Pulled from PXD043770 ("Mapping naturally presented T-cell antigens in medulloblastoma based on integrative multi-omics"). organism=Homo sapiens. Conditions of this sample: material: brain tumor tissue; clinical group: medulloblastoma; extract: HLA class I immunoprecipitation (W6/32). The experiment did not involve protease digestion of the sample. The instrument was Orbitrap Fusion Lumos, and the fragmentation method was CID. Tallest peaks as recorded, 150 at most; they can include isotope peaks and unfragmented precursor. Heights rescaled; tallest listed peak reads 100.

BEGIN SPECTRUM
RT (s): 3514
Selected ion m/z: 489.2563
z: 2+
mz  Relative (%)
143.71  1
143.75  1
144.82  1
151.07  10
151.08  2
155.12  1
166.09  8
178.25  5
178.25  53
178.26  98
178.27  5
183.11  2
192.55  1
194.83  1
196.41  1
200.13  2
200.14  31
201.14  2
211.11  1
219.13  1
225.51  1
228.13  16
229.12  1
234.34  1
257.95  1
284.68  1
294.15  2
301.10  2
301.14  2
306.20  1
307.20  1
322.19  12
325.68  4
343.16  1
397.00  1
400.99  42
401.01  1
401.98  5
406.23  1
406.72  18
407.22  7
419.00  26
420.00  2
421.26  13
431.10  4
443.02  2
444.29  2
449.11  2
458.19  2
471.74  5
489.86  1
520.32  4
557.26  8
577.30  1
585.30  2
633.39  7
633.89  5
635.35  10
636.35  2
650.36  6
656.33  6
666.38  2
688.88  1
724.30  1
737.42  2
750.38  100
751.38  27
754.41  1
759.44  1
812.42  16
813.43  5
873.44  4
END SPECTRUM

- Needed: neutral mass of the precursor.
  976.498 Da, calculated as (m/z − 1.00728) × 2.

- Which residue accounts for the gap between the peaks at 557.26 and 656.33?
  Gap: 99.07 | Match: valine (V) | Residue mass: 99.07

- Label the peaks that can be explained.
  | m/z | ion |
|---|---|
| 750.38 | y6 |
| 200.14 | a2 |
| 751.38 | y6+i |
| 406.72 | b7^2 |
| 228.13 | b2 |
| 812.42 | b7 |
| 421.26 | y3 |
| 322.19 | y2 |
| 635.35 | y5 |
| 557.26 | b5 |
| 166.09 | y1 |
| 407.22 | b7^2+i |
| 656.33 | b6 |
| 813.43 | b7+i |
| 520.32 | y4 |
| 458.19 | b4 |
| 636.35 | y5+i |
| 201.14 | a2+i |
| 229.12 | int. ID |
| 211.11 | b2-17 |
| 343.16 | b3 |

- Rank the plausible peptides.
  NIDDVVRF
Est. probability: 0.99

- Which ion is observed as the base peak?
  Ion: y6. m/z: 750.38. Corresponds to the last 6 residues (DDVVRF), charge 1+.

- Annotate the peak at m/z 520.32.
  m/z: 520.32 | Ion: y4 | Description: the last 4 residues (VVRF), charge 1+